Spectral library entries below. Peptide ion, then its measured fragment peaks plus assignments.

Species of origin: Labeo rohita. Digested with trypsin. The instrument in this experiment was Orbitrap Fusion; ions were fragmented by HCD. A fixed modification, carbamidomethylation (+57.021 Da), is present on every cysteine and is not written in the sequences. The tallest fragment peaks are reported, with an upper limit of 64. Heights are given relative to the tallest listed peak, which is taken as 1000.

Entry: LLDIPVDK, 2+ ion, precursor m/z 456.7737
  825.437 71
  799.453 285 (y7)
  795.061 68
  686.366 643 (y6)
  602.356 161
  571.340 312 (y5)
  342.199 280 (b3)
  330.166 93
  326.172 93
  312.153 329 (internal PVD)
  283.139 77
  262.137 463 (y2)
  229.117 62 (internal LD)
  228.130 71
  227.173 192 (b2)
  221.147 69
  219.147 116
  211.143 72 (internal IP)
  205.189 66
  201.122 205 (internal LD-28)
  199.179 1000 (a2)
  197.128 202 (internal PV)
  186.123 70
  185.164 103
  185.092 66
  183.147 77 (internal IP-28)
  175.117 113
  173.472 564
  173.460 56
  173.126 64
  169.132 166 (internal PV-28)
  147.111 195 (y1)
  146.667 429
  146.646 111
  143.117 65
  141.101 58
  136.074 356
  130.085 122 (y1-17)
  129.101 234 (y1-18)
  127.085 139
  120.079 463
  120.073 39
  116.245 38
  110.070 127
  101.070 50
Confidence: confident, 99%

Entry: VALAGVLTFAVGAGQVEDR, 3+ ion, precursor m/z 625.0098
  1832.644 69
  1249.585 67
  1001.481 158 (y10)
  931.478 100
  930.458 238 (y9)
  833.385 69
  831.389 897 (y8)
  802.432 118
  789.869 78
  777.382 69
  774.359 192 (y7)
  719.885 103
  707.444 84 (b8-18)
  703.333 446 (y6)
  689.352 238
  668.804 141
  629.277 75 (y5-17)
  618.954 251
  612.951 69
  610.619 131
  610.277 106
  588.310 82
  518.254 227 (y4)
  511.323 101 (b6)
  486.172 158
  475.220 94
  427.756 104
  419.185 139 (y3)
  412.257 89 (b5)
  386.526 61
  290.184 97
  290.146 71 (y2)
  284.194 138 (b3)
  228.131 76 (internal QV)
  223.107 115
  221.126 91
  187.142 135
  186.088 59 (internal GQ)
  177.101 55
  175.117 289 (y1)
  173.478 1000
  173.459 276
  173.127 65
  171.111 238 (b2)
  145.247 47
  143.117 157 (a2)
  136.075 130
  129.101 115
  129.065 56 (internal AG)
  120.080 352 (immonium F)
  110.234 40
  108.589 36
  106.190 54
  101.070 71 (immonium Q)
Confidence: confident, 99%

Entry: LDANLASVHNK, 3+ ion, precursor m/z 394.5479
  841.402 167
  768.431 150 (y7)
  739.430 213
  704.351 538
  674.339 158
  655.346 430 (y6)
  641.297 271
  626.344 270
  619.274 239
  603.301 198
  584.308 341 (y5)
  575.310 652
  547.304 178
  529.305 153
  497.277 138 (y4)
  454.235 149
  421.208 575
  398.211 521 (y3)
  381.187 132 (y3-17)
  380.194 141
  362.188 171
  335.129 137
  329.153 149
  324.162 201 (internal SVH)
  312.149 130
  301.112 199 (internal DAN)
  275.205 163
  267.107 158
  261.153 407 (y2)
  252.106 275
  249.157 126
  243.132 290
  239.111 129
  229.116 403 (b2)
  215.137 645
  201.121 420 (a2)
  201.084 218
  200.138 156
  197.127 241
  187.070 148
  186.086 297
  185.163 222
  185.127 132
  183.111 224
  183.075 139
  175.117 698
  173.484 230
  173.466 510
  173.127 269
  173.090 401
  159.075 418
  158.091 184
  157.132 242
  155.080 165
  147.111 488 (y1)
  143.116 322
  141.064 149
  136.074 744
  133.060 160
  130.085 253 (y1-17)
  129.101 1000 (y1-18)
  120.079 500
  110.070 933 (immonium H)
  102.054 375
Confidence: confident, 99%

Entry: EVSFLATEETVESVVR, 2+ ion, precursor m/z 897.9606
  1397.729 286
  1396.713 264
  1349.679 139
  1333.681 210
  1332.702 137 (y12)
  1225.596 161
  1219.607 884 (y11)
  1162.603 129
  1148.571 654 (y10)
  1132.594 149
  1047.522 346 (y9)
  1038.534 149
  919.455 151
  918.479 221 (y8)
  882.424 155
  855.418 144
  841.448 215
  840.946 151
  817.482 319
  789.437 192 (y7)
  699.362 121
  698.870 169
  688.394 114 (y6)
  589.329 178 (y5)
  445.205 134 (b4-18)
  417.211 113
  377.432 106
  327.200 204
  298.137 164 (b3-18)
  285.154 123
  252.794 109
  229.116 161 (b2)
  228.134 108
  214.117 254
  201.122 268 (a2)
  183.112 103
  181.955 85
  178.815 105
  175.117 150 (y1)
  173.881 92
  173.484 603
  173.463 1000
  147.111 91
  136.075 218
  130.085 118
  129.101 178
  123.388 80
  120.080 391 (immonium F)
  101.070 69
Confidence: confident, 99%